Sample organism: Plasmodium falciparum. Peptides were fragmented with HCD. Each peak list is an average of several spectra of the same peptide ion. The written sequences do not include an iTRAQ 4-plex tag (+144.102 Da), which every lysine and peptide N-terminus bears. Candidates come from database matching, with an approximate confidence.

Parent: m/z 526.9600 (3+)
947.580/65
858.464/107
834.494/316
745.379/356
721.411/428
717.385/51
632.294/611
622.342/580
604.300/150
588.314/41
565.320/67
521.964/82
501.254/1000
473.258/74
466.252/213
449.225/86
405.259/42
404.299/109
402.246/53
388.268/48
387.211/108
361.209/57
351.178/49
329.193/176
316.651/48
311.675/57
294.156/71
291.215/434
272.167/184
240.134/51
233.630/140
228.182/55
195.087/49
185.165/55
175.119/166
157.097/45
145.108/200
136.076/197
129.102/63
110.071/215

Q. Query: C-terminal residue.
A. Arginine, written R.

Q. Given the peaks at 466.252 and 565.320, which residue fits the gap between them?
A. A gap of 99.068 fits valine (V), residue mass 99.068.

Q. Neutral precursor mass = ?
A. 1577.858 Da; that is (m/z − 1.00728) times 3.

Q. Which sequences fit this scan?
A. AGNNMLLVGVHGPR, near certain

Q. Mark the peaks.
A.
immonium H 110.071
internal VG-CO 129.102
intact tag 145.108
internal VG 157.097
y1 175.119
internal HG 195.087
y4++ 233.630
internal GVH 294.156
y6++ 311.675
y3 329.193
internal GVHG 351.178
y7++ 361.209
b3 387.211
y4-NH3 449.225
y4 466.252
a4 473.258
b4 501.254
y5 565.320
a5 604.300
y6 622.342
b5 632.294
a6 717.385
y7 721.411
b6 745.379
y8 834.494
b7 858.464
y9 947.580

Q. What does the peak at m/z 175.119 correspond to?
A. mz=175.119; ion=y1; description=the last residue (R), charge 1+

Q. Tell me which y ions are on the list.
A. y1, y3, y4, y5, y6, y7, y8 and y9.

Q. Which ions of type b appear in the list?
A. b3, b4, b5, b6 and b7.